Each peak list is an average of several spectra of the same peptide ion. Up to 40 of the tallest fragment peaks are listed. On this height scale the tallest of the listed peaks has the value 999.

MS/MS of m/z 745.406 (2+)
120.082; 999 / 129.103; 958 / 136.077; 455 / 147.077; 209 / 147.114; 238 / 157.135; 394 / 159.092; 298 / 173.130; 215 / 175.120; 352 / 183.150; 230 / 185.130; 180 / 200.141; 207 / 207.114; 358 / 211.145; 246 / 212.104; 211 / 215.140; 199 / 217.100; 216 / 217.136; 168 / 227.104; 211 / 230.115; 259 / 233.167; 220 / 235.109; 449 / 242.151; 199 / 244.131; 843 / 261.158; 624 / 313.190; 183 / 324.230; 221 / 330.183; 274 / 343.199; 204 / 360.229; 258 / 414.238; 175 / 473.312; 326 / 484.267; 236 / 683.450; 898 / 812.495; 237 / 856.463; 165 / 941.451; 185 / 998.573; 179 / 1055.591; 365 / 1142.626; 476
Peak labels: 147.11 -> y1, 261.16 -> y2, 360.23 -> y3, 473.31 -> y4, 683.45 -> y6, 812.50 -> y7, 998.57 -> y8, 1055.59 -> y9, 1142.63 -> y10, 235.11 -> b2, 129.10 -> y1-H2O, 244.13 -> y2-NH3, 343.20 -> y3-NH3, 217.10 -> b2-H2O, 330.18 -> b3-H2O, 207.11 -> a2, 183.15 -> internal-PI-CO, 211.15 -> internal-PI, 227.10 -> internal-EP, 324.23 -> internal-PIL, 120.08 -> imm F, 159.09 -> imm W
Shortlist:
  FSLSGWEPILVNK: firm
Molecular formula: C71H108N16O19
Cleavages seen: 10 of 12
Residues whose order the peaks leave open: F1-S2, P8-I9

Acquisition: Origin (species): Escherichia coli. Peptide fragmentation: HCD.